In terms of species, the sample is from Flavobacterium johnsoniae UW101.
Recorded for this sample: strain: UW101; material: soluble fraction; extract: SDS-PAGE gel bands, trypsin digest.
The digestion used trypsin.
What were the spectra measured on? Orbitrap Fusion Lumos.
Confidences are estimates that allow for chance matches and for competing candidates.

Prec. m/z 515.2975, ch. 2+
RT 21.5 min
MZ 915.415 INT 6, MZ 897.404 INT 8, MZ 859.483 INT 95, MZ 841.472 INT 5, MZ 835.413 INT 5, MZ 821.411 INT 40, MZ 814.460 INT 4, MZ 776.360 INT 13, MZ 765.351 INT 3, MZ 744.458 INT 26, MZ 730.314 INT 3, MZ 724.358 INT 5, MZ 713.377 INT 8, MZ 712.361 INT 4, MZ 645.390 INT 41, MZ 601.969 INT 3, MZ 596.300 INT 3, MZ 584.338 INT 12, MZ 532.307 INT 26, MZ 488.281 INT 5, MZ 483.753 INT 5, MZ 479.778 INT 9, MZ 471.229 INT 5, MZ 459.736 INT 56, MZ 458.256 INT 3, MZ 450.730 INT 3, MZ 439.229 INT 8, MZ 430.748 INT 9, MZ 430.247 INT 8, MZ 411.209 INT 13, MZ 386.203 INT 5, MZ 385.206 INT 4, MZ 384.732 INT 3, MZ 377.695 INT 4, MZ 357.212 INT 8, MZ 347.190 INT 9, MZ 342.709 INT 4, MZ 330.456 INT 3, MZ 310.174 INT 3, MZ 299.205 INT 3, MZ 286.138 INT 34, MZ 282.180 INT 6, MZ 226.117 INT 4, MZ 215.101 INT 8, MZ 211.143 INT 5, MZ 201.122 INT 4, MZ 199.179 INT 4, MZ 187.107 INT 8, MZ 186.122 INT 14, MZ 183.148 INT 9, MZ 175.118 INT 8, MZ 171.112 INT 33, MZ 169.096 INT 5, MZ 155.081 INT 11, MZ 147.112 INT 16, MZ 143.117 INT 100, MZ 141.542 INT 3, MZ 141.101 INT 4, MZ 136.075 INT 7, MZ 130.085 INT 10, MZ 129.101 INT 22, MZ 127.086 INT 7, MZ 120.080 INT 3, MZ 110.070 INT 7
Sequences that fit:
1. AVDVIK[+57.0215]AEK - probable, 90%
PTMs: carbamidomethylation on K6
Chemical formula: C45H80N12O15
Monoisotopic mass: 1028.5866 Da
Intensity explained: 58%
Cleavages seen: 7 of 8
Protein: Iron-containing alcohol dehydrogenase (Fjoh_0760, A5FLW9)
Measured neutral mass: 1028.580 Da
Order taken from the database: A7-E8
Peak identities:
129.101  y1-18
130.085  y1-17
143.117  a2
147.112  y1
171.112  b2
187.107  int VD-28
215.101  int VD
286.138  b3
299.205  int IK[+57.0215]
347.190  y3
357.212  a4
385.206  b4
386.203  int K[+57.0215]AE
430.247  y7^2+
479.778  y8^2+
532.307  y4
645.390  y5
744.458  y6
841.472  y7-18
859.483  y7